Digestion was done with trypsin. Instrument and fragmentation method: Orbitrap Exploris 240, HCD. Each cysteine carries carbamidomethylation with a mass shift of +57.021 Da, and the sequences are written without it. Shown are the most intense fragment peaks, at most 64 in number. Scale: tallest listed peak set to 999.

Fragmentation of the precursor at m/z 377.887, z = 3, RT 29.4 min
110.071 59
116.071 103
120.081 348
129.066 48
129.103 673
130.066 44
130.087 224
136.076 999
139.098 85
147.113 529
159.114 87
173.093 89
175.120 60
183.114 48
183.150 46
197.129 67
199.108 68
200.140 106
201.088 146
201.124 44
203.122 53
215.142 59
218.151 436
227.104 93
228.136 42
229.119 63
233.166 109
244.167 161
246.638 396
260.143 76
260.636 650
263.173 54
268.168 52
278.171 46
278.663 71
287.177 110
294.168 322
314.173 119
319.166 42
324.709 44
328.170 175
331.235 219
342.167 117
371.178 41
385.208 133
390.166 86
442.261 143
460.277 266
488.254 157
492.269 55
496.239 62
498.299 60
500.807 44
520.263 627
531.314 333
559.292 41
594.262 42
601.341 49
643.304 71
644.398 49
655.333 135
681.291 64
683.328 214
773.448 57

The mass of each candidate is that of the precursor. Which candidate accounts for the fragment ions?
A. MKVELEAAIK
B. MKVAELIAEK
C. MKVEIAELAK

Choice C (MKVEIAELAK). b and y ions that find a matching peak: 9 for A, 6 for B and 11 for C.

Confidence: very strong, 99%
Matched peaks: 129.103 (y1-H2O), 130.087 (y1-NH3), 147.113 (y1), 200.140 (y2-H2O), 201.124 (y2-NH3), 218.151 (y2), 260.143 (b2), 314.173 (int EIA), 331.235 (y3), 385.208 (int AELA), 442.261 (y4-H2O), 460.277 (y4), 488.254 (b4), 500.807 (y9++), 531.314 (y5), 601.341 (b5), 644.398 (y6), 773.448 (y7)